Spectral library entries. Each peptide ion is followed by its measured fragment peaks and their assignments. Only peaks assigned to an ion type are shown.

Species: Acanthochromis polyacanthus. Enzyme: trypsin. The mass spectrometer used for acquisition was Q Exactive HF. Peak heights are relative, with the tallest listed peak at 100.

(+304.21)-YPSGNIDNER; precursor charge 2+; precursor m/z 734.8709
175.119 = 36 (y1)
356.155 = 5 (PSGN internal)
401.177 = 6 (y3-NH3)
418.204 = 44 (y3)
440.279 = 30 (a1)
468.274 = 68 (b1)
533.231 = 5 (y4)
646.313 = 4 (y5)
817.378 = 7 (y7)
904.407 = 9 (y8)
983.445 = 6 (y9-H2O)
984.442 = 7 (y9-NH3)
1001.465 = 100 (y9)
Probability correct: 99%

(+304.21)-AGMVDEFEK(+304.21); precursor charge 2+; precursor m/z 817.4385
305.209 = 37 (tag ion)
348.254 = 16 (a1)
376.246 = 100 (b1)
433.269 = 43 (b2)
451.315 = 59 (y1)
536.312 = 28 (a3)
564.307 = 54 (b3)
580.356 = 15 (y2)
635.382 = 8 (a4)
663.381 = 34 (b4)
727.426 = 15 (y3)
778.404 = 57 (b5)
856.463 = 24 (y4)
907.451 = 37 (b6)
971.490 = 12 (y5)
1054.517 = 8 (b7)
1070.573 = 12 (y6)
1183.553 = 17 (b8)
1201.587 = 7 (y7)
1258.622 = 17 (y8)
Probability correct: 99%

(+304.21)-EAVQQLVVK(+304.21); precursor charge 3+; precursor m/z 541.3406
101.071 = 36 (imm(Q))
305.210 = 28 (tag ion)
434.253 = 25 (b1)
451.316 = 100 (y1)
505.288 = 56 (b2)
550.385 = 59 (y2)
604.358 = 44 (b3)
649.458 = 21 (y3)
732.416 = 24 (b4)
860.472 = 27 (b5)
Probability correct: 99%

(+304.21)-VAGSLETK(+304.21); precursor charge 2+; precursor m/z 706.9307
305.209 = 36 (tag ion)
376.284 = 17 (a1)
404.278 = 100 (b1)
451.315 = 20 (y1)
475.316 = 31 (b2)
532.337 = 14 (b3)
552.362 = 24 (y2)
619.370 = 6 (b4)
681.402 = 4 (y3)
732.453 = 12 (b5)
861.488 = 15 (b6)
938.542 = 22 (y6)
1009.581 = 34 (y7)
Probability correct: 99%

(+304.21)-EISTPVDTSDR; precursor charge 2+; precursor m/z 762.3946
175.119 = 100 (y1)
305.210 = 18 (tag ion)
406.258 = 11 (a1)
434.252 = 90 (b1)
478.225 = 72 (y4)
547.334 = 24 (b2)
634.368 = 15 (b3)
735.420 = 14 (b4)
789.368 = 22 (y7)
977.453 = 29 (y9)
1046.557 = 14 (b7)
1090.532 = 26 (y10)
Probability correct: 99%